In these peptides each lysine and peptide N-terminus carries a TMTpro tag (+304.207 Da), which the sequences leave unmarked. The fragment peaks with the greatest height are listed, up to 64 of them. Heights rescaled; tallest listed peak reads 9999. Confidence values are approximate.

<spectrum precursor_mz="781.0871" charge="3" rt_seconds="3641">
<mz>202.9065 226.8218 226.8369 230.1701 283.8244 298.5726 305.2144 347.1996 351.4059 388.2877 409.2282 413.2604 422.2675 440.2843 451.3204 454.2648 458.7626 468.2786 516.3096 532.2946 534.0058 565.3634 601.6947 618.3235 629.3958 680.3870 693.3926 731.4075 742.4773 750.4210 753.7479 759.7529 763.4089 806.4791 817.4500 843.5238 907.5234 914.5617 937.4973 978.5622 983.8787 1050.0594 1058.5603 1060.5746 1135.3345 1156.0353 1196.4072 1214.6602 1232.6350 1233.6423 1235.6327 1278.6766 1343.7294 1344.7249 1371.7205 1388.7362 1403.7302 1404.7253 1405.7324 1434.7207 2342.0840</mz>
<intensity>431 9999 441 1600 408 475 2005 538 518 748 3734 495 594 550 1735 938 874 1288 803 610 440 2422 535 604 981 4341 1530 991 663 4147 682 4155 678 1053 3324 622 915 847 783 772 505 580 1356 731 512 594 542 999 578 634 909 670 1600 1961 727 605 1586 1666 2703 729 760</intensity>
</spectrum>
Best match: M[Oxidation]QILTAQGDFVHDNK
Probability: 0.99
Modified residues: oxidation on M1; Monoisotopic mass: 2340.2393 Da; Mass error: +0.1 ppm; Share of listed intensity explained: 43%; Bonds covered: 11 of 14; Source protein: Pyruvate carboxylase (Bd3578, Q6MHG7); Location: 312-326; Protein's organism: Bdellovibrio bacteriovorus; Precursor neutral mass: 2340.239 Da
Peak annotations: 305.21 [whole tag], 409.23 [y4^2], 451.32 [y1], 458.76 [y5^2], 516.31 [b2-CH4SO], 532.29 [y6^2], 565.36 [y2], 618.32 [y8^2], 629.40 [b3-CH4SO], 680.39 [y3], 693.39 [b3], 742.48 [b4-CH4SO], 759.75 [prec-CH4SO^3], 806.48 [b4], 817.45 [y4], 843.52 [b5-CH4SO], 907.52 [b5], 914.56 [b6-CH4SO], 978.56 [b6], 1235.63 [y8], 1278.68 [b9], 1434.72 [y10]

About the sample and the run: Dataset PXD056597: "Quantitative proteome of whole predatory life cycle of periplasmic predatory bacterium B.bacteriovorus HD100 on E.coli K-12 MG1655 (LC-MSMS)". The sample was obtained from Bdellovibrio bacteriovorus HD100. Proteins were cut into peptides with trypsin. Spectrometer: Orbitrap Fusion Lumos.